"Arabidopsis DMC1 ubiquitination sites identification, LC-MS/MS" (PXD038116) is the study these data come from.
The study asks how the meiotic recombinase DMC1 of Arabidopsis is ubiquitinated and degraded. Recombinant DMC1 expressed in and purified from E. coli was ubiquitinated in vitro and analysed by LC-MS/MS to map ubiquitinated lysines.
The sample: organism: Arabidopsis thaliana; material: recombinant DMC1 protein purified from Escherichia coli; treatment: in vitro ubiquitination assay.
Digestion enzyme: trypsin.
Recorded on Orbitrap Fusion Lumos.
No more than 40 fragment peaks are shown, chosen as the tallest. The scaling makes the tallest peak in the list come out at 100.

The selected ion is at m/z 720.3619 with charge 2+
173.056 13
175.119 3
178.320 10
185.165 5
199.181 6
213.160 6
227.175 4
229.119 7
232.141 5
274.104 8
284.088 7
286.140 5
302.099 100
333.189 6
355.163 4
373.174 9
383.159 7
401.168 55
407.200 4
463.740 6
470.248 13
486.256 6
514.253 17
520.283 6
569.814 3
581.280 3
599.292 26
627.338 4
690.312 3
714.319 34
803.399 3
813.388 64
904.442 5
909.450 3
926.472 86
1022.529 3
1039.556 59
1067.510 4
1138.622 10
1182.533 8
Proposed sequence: DGEVIIVDEHTGR 0.99
Modifications: none
Formula: C60H98N18O23
Monoisotopic mass: 1438.7052 Da
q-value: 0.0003
Fragment annotation: 175.119 -> y1, 232.141 -> y2, 333.189 -> y3, 470.248 -> y4, 599.292 -> y5, 714.319 -> y6, 813.388 -> y7, 407.200 -> y7 2+, 926.472 -> y8, 463.740 -> y8 2+, 1039.556 -> y9, 520.283 -> y9 2+, 1138.622 -> y10, 569.814 -> y10 2+, 173.056 -> b2, 302.099 -> b3, 401.168 -> b4, 514.253 -> b5, 627.338 -> b6, 581.280 -> y5-H2O, 909.450 -> y8-NH3, 1022.529 -> y9-NH3, 284.088 -> b3-H2O, 383.159 -> b4-H2O, 274.104 -> a3, 373.174 -> a4, 486.256 -> a5, 185.165 -> int VI-CO, 199.181 -> int II-CO, 213.160 -> int VI, 227.175 -> int II, 229.119 -> int EV, 286.140 -> int GEV
Probably co-isolated: MQDYTLEAEEGR/2 at m/z 721.32, with 690.312 -> y6, 904.442 -> y8, 1067.510 -> y9, 1182.533 -> y10